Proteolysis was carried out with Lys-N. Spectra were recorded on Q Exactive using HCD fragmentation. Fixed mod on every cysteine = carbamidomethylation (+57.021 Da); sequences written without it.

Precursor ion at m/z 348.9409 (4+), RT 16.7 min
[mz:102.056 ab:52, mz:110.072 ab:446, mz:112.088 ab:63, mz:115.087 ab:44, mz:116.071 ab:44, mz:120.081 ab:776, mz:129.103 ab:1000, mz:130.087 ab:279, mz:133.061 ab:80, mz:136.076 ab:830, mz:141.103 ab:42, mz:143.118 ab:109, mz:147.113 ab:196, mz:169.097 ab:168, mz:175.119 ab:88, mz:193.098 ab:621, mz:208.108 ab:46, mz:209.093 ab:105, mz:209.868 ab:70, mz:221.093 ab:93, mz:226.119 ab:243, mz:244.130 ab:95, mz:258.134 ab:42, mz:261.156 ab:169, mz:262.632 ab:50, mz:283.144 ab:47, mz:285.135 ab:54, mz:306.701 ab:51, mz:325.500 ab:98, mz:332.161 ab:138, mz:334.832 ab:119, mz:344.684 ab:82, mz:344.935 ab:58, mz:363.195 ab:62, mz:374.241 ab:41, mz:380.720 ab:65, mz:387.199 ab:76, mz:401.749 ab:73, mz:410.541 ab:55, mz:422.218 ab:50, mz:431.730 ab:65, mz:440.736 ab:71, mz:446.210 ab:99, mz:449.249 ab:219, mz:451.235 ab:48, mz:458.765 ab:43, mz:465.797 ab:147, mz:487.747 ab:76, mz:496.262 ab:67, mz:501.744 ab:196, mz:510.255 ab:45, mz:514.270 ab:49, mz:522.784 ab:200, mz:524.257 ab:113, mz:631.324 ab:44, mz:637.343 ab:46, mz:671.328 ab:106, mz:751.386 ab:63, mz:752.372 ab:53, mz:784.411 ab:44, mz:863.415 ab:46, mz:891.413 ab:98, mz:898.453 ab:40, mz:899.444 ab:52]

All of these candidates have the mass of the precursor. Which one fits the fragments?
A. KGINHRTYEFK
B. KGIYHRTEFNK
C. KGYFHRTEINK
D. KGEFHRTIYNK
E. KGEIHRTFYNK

Choose C, KGYFHRTEINK.

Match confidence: 0.99
Identified fragments: 102.06 (immonium E) | 110.07 (immonium H) | 112.09 (immonium R-NH3) | 120.08 (immonium F) | 129.10 (y1-H2O) | 130.09 (y1-NH3) | 136.08 (immonium Y) | 147.11 (y1) | 169.10 (b2-NH3) | 193.10 (GY-CO internal) | 221.09 (GY internal) | 244.13 (y2-NH3) | 261.16 (y2) | 285.14 (FH internal) | 332.16 (b3-NH3) | 344.68 (parent-NH3++++) | 344.94 (parent-NH3++++ 13C) | 374.24 (y3) | 380.72 (y6++) | 387.20 (RTE internal) | 422.22 (y10+++) | 440.74 (y7-NH3++) | 449.25 (y7++) | 501.74 (b8-NH3++) | 510.26 (b8++) | 514.27 (y8-NH3++) | 522.78 (y8++) | 524.26 (HRTE internal)